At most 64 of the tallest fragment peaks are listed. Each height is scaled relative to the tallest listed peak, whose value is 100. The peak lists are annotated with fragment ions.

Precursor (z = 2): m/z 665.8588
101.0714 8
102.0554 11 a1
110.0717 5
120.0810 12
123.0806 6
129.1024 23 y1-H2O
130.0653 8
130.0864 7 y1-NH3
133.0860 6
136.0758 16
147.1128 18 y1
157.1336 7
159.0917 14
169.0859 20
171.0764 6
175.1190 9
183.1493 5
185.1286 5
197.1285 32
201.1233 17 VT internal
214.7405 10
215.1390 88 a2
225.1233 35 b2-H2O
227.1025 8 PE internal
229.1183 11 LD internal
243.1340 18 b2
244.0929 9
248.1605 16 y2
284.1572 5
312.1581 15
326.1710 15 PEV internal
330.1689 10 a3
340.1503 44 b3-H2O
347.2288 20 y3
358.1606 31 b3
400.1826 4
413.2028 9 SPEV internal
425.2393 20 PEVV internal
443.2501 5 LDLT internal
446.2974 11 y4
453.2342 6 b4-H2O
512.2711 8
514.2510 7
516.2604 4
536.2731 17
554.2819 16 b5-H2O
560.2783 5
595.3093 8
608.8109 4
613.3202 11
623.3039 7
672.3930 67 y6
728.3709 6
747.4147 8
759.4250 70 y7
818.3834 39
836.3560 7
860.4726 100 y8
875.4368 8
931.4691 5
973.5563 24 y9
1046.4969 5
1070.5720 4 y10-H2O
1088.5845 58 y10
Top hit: ELDLTSPEVVTK
Posterior probability: 99%
Next best: none in contention
Modifications: none
Monoisotopic mass: 1329.7028 Da
Error: +0.2 ppm
Intensity explained: 68%
Cleavages seen: 9 of 11
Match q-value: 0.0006
Measured neutral mass: 1329.703 Da

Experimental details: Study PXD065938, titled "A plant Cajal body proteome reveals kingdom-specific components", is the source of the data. organism=Nicotiana benthamiana. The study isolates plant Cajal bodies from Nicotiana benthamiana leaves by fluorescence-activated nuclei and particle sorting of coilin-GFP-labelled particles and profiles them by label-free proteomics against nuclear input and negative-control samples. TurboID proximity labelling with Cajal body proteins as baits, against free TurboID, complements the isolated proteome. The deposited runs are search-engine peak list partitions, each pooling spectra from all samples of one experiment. Experimental condition: material: leaf; extract: streptavidin-enriched biotinylated proteins; treatment: biotin labelling; method: Q Exactive HF, top7; pooled peak list. The proteins had been digested by trypsin. Charge deconvolution was applied to those fragments whose charge was readable.